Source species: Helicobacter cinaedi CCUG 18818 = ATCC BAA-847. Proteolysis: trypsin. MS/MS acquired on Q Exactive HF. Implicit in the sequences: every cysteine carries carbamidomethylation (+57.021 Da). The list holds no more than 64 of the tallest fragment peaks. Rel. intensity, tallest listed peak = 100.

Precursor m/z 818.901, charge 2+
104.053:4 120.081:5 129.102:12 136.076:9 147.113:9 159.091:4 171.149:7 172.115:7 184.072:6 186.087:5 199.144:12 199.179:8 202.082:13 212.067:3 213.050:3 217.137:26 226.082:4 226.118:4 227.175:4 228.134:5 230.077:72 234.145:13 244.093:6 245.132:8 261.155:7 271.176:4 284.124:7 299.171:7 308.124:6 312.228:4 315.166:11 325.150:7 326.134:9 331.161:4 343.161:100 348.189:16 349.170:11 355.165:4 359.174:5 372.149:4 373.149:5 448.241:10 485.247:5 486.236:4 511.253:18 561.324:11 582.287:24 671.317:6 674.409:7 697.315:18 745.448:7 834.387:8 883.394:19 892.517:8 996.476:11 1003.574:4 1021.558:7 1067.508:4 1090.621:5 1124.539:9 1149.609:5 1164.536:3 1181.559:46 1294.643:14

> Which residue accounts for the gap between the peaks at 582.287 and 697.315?
The distance between the peaks is 115.028, which fits the residue mass of aspartate (D), 115.027.

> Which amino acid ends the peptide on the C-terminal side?
It is lysine (K).

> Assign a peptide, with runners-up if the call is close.
NDLIGGALWDAYSNK
Confidence: 0.99

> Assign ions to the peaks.
147.113 (y1), 261.155 (y2), 348.189 (y3), 511.253 (y4), 582.287 (y5), 697.315 (y6), 883.394 (y7), 996.476 (y8), 1067.508 (y9), 1124.539 (y10), 1181.559 (y11), 1294.643 (y12), 230.077 (b2), 343.161 (b3), 129.102 (y1-H2O), 331.161 (y3-NH3), 1164.536 (y11-NH3), 212.067 (b2-H2O), 213.050 (b2-NH3), 325.150 (b3-H2O), 326.134 (b3-NH3), 202.082 (a2), 315.166 (a3), 186.087 (int(GGA)), 199.179 (int(LI-CO)), 227.175 (int(LI)), 228.134 (int(IGG)), 299.171 (int(IGGA)), 373.149 (int(WDA)), 486.236 (int(ALWD)), 136.076 (imm Y), 159.091 (imm W)